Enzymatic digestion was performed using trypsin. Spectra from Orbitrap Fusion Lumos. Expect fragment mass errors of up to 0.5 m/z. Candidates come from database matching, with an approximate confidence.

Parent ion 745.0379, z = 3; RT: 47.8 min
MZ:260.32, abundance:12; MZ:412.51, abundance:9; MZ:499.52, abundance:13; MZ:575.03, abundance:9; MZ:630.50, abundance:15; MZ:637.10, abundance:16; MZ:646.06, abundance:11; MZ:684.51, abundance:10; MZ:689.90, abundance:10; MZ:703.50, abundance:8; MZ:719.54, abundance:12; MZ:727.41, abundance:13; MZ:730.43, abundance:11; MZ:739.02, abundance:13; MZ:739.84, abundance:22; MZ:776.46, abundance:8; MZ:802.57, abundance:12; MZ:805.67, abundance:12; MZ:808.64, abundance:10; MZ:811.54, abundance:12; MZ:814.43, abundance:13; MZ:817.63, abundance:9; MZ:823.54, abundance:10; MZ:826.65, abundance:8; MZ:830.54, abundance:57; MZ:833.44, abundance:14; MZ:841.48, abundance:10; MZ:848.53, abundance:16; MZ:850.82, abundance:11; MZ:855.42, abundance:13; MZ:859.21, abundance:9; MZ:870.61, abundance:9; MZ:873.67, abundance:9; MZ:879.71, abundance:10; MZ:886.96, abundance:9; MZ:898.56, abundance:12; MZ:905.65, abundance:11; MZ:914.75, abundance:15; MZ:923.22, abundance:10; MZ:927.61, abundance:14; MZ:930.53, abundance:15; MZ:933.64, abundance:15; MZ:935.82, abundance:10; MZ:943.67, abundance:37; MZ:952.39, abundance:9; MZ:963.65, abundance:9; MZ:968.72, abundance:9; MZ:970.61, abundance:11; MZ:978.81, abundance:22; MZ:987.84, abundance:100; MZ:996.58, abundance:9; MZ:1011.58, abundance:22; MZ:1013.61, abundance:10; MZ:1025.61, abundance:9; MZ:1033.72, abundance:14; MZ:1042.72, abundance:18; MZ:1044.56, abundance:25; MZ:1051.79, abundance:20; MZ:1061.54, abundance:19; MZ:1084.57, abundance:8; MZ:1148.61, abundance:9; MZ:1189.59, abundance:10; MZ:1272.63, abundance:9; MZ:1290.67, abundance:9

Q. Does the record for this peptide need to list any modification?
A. No modification to report.

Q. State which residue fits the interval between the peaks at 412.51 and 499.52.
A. Gap 87.01: serine (S), residue mass 87.03.

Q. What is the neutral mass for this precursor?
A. Evaluating 3 × (m/z − 1.00728) gives 2232.092 Da.

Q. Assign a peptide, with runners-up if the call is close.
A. MQSSLRTEQQTISLMSHQK [high, 99%]

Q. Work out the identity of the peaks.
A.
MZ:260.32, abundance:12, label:b2; MZ:412.51, abundance:9, label:y3; MZ:499.52, abundance:13, label:y4; MZ:575.03, abundance:9, label:?; MZ:630.50, abundance:15, label:y5; MZ:637.10, abundance:16, label:b11-H2O^2+; MZ:646.06, abundance:11, label:b11^2+; MZ:684.51, abundance:10, label:?; MZ:689.90, abundance:10, label:?; MZ:703.50, abundance:8, label:b6; MZ:719.54, abundance:12, label:?; MZ:727.41, abundance:13, label:?; MZ:730.43, abundance:11, label:?; MZ:739.02, abundance:13, label:?; MZ:739.84, abundance:22, label:?; MZ:776.46, abundance:8, label:?; MZ:802.57, abundance:12, label:b14^2+; MZ:805.67, abundance:12, label:?; MZ:808.64, abundance:10, label:?; MZ:811.54, abundance:12, label:?; MZ:814.43, abundance:13, label:?; MZ:817.63, abundance:9, label:?; MZ:823.54, abundance:10, label:?; MZ:826.65, abundance:8, label:?; MZ:830.54, abundance:57, label:y7; MZ:833.44, abundance:14, label:?; MZ:841.48, abundance:10, label:?; MZ:848.53, abundance:16, label:?; MZ:850.82, abundance:11, label:?; MZ:855.42, abundance:13, label:?; MZ:859.21, abundance:9, label:?; MZ:870.61, abundance:9, label:?; MZ:873.67, abundance:9, label:?; MZ:879.71, abundance:10, label:?; MZ:886.96, abundance:9, label:?; MZ:898.56, abundance:12, label:?; MZ:905.65, abundance:11, label:?; MZ:914.75, abundance:15, label:?; MZ:923.22, abundance:10, label:?; MZ:927.61, abundance:14, label:?; MZ:930.53, abundance:15, label:?; MZ:933.64, abundance:15, label:b8; MZ:935.82, abundance:10, label:?; MZ:943.67, abundance:37, label:y8; MZ:952.39, abundance:9, label:?; MZ:963.65, abundance:9, label:?; MZ:968.72, abundance:9, label:?; MZ:970.61, abundance:11, label:?; MZ:978.81, abundance:22, label:?; MZ:987.84, abundance:100, label:y17^2+; MZ:996.58, abundance:9, label:?; MZ:1011.58, abundance:22, label:?; MZ:1013.61, abundance:10, label:?; MZ:1025.61, abundance:9, label:?; MZ:1033.72, abundance:14, label:?; MZ:1042.72, abundance:18, label:?; MZ:1044.56, abundance:25, label:?; MZ:1051.79, abundance:20, label:y18^2+; MZ:1061.54, abundance:19, label:b9; MZ:1084.57, abundance:8, label:?; MZ:1148.61, abundance:9, label:?; MZ:1189.59, abundance:10, label:b10; MZ:1272.63, abundance:9, label:?; MZ:1290.67, abundance:9, label:b11

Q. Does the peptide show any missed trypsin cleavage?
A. Uncut after R6; total 1.

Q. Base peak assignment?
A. The peak at m/z 987.84 is assigned to y17^2+, which represents the last 17 residues (SSLRTEQQTISLMSHQK), charge 2+.

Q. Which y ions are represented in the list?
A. y3, y4, y5, y7, y8, y17 and y18.